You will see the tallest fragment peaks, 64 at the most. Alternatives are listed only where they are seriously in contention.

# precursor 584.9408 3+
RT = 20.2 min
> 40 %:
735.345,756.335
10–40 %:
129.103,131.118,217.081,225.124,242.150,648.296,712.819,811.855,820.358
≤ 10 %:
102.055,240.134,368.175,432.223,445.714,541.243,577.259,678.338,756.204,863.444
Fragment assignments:
102.06 E immonium
217.08 int(SE)
225.12 b2-17
242.15 b2
368.18 y7^2+
432.22 y8^2+
648.30 y12^2+
712.82 y13^2+
735.35 y7
756.34 y14^2+
811.86 y15-17^2+
820.36 y15^2+
863.44 y8
Peptide call: IQSESSEEKPSGSMTR (confidence 0.90)
Modifications: none
Theoretical neutral mass: 1751.7996 Da
Backbone bonds with an ion: 6 of 15
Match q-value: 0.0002
Protein: Transcription elongation factor SPT6 (BN1205_092990, B6K9Y2)
Position in protein: 1598-1613
Order not fixed by the main ion series: S5-E8, P10-R16

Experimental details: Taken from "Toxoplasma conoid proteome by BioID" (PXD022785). Sampled organism(s): Toxoplasma gondii RH. The study sought to identify conoid-associated proteins in Toxoplasma gondii tachyzoites by proximity biotinylation (BioID). Three apical bait proteins (SAS6L, RNG2, MORN3) were fused to the biotin ligase BirA*, and streptavidin-enriched proteins were compared with those from the untagged parental line by label-free spectral counting. Experimental condition: strain: RH Δku80 TATi; material: tachyzoites; treatment: biotin; dose: 150 µM; time: 24 h; medium: ED1 medium in human foreskin fibroblasts; extract: streptavidin pulldown. Cleavage enzyme: trypsin. Acquired on Q Exactive.